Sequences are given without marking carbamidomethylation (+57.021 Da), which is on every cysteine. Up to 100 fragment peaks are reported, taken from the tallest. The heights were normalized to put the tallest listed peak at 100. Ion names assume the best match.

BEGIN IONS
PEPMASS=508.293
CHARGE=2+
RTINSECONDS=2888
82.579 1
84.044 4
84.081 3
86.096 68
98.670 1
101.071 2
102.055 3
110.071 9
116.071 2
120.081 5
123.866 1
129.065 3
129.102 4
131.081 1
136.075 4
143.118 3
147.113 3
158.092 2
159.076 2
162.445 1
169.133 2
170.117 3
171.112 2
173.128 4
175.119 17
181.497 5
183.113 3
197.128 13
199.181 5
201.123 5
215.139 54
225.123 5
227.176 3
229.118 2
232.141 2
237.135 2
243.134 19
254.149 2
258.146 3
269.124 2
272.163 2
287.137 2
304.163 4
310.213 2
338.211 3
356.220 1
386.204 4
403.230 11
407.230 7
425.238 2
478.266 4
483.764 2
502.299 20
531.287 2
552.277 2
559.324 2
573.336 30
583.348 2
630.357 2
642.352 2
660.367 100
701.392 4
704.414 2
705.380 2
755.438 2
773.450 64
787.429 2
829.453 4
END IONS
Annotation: y1 +R = 175.119, y2 +E = 304.163, y3 +V = 403.230, y4 +V = 502.299, y5 +A = 573.336, y6 +S = 660.367, y7 +I = 773.450, b2 +EI = 243.134, b3 +I = 356.220, y1-NH3 = 158.092, y2-NH3 = 287.137, y3-NH3 = 386.204, y6-H2O = 642.352, y7-H2O = 755.438, b2-H2O = 225.123, b3-H2O = 338.211, b4-H2O = 425.238, a1 = 102.055, a2 = 215.139, internal-SA-CO = 131.081, internal-AV-CO = 143.118, internal-SA = 159.076, internal-AV = 171.112, internal-IS-CO = 173.128, internal-IS-H2O = 183.113, internal-II-CO = 199.181, internal-IS = 201.123, internal-II = 227.176, internal-VE = 229.118, internal-SAV = 258.146, imm. E-H2O = 84.044, imm. L/I = 86.096
Rank 1: EIISAVVER (secure, 99%)
PTMs: none
Theoretical neutral mass: 1014.5710 Da
Bonds covered: 7 of 8
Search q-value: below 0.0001
Protein match: CCR4-Not complex component, Not1 protein (TGME49_291140, S8F3L0)
Neutral mass: 1014.571 Da

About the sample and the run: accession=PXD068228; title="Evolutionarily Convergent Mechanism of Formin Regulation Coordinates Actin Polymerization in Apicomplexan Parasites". Species sampled: Toxoplasma gondii ME49. Protein digestion was performed with trypsin. Instrument used: Orbitrap Eclipse.